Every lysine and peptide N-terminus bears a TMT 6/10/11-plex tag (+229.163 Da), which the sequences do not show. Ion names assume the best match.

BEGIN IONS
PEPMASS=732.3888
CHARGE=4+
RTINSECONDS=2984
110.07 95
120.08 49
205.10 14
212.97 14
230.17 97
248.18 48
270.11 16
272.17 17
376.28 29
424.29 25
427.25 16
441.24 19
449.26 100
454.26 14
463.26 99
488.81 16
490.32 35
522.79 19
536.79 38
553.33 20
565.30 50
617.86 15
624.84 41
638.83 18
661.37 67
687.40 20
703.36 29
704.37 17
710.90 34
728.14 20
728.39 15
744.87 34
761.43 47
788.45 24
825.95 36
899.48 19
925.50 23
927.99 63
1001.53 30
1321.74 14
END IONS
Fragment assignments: 110.07 (Imm-H), 120.08 (Imm-F), 205.10 (FG internal), 230.17 (whole tag), 376.28 (y1), 424.29 (y4^2), 463.26 (b6^2), 488.81 (y5^2), 490.32 (y3), 536.79 (b7^2), 553.33 (y6^2), 565.30 (b8^2), 617.86 (y7^2), 638.83 (b9^2), 661.37 (y8^2), 687.40 (b4), 703.36 (b10^2), 710.90 (y9^2), 728.14 (parent-NH3^4), 728.39 (parent-NH3^4+i), 744.87 (b11-H2O^2), 761.43 (y10^2), 788.45 (b5), 825.95 (y11^2), 899.48 (y12^2), 925.50 (b6), 927.99 (y13^2), 1001.53 (y14^2), 1321.74 (y8)
Candidates: {"RATETHFGFETVSEEEKGGK": "99%"}
Elemental formula: C120[13C]12H207N30[15N]3O41
Calculated monoisotopic mass: 2925.5441 Da
Cleavages seen: 15 of 19
Source protein: 2-methoxy-6-polyprenyl-1,4-benzoquinol methylase, mitochondrial (COQ5, F7AVJ5)
Location: 74-93
Protein's organism: Equus caballus

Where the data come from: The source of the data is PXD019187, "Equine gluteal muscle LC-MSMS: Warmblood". This one is from Equus caballus. Sample conditions: strain: Warmblood; material: gluteus medius muscle; mixed groups: myofibrillar myopathy and control horses in one TMT10 set; extract: RIPA buffer protein extract, tryptic peptides. Digested with trypsin. The instrument used was Q Exactive HF.